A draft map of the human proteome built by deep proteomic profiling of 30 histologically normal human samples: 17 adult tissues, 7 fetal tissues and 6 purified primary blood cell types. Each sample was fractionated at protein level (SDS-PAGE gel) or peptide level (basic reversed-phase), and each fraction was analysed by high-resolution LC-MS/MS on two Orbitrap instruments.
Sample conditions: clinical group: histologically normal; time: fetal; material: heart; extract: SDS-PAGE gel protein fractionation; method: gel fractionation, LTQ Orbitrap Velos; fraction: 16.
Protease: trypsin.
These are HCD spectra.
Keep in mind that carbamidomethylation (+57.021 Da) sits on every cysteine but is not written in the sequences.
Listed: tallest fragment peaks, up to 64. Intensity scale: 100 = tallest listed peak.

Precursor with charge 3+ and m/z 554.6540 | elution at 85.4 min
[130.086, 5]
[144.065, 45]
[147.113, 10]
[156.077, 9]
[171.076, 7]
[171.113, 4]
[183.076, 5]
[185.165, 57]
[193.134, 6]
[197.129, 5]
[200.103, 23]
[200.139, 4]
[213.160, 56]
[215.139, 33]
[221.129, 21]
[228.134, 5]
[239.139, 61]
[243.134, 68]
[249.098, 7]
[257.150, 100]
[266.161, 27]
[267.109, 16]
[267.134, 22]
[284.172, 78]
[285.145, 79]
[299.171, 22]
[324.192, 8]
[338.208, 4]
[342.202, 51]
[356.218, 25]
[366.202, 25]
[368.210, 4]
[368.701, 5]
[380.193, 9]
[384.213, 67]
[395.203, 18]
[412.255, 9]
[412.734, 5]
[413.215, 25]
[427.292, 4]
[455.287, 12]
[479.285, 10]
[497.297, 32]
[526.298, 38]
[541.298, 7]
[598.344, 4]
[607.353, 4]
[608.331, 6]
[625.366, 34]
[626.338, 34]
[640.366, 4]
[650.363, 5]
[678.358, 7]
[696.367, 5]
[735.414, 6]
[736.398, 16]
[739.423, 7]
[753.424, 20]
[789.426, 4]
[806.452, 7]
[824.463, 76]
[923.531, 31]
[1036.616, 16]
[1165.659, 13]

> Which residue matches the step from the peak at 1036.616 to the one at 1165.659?
The spacing of 129.043 matches glutamate (E), whose residue mass is 129.043.

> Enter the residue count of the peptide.
Residues: 14.

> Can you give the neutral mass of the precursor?
Neutral mass: 1660.940 Da; formula: (m/z − 1.00728) × 3.

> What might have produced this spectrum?
[+42.0106]-EIVLELVAQVLEHK
Chance of being right: 99%
Lower-ranked matches: -

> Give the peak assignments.
y(1)-NH3 (130.09), a(1) (144.07), y(1) (147.11), internal-VA (171.11), internal-IV-CO (185.17), internal-AQ (200.10), internal-QV-CO (200.14), internal-IV (213.16), internal-LE-CO (215.14), internal-QV (228.13), internal-LE (243.13), internal-EH-H2O (249.10), a(2) (257.15), y(2)-H2O (266.16), internal-EH (267.11), b(2)-H2O (267.13), y(2) (284.17), b(2) (285.15), internal-VAQ (299.17), internal-VLE-H2O (324.19), internal-VLE (342.20), a(3) (356.22), b(3)-H2O (366.20), y(6)-H2O++ (368.21), y(6)-NH3++ (368.70), internal-LEH (380.19), b(3) (384.21), y(3)-H2O (395.20), internal-LVAQ (412.26), y(7)++ (412.73), y(3) (413.22), internal-IVLE (455.29), b(4)-H2O (479.29), b(4) (497.30), y(4) (526.30), a(5) (598.34), y(5)-H2O (607.35), b(5)-H2O (608.33), y(5) (625.37), b(5) (626.34), y(6)-H2O (735.41), y(6)-NH3 (736.40), b(6) (739.42), y(6) (753.42), y(7)-H2O (806.45), y(7) (824.46), y(8) (923.53), y(9) (1036.62), y(10) (1165.66)

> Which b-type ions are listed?
b2, b3, b4, b5 and b6.

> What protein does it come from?
Calsequestrin-2 (CASQ2, O14958), residues 74 to 87.

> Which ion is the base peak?
Peak m/z 257.150 -> a(2): the first 2 residues (EI), charge 1+, minus CO.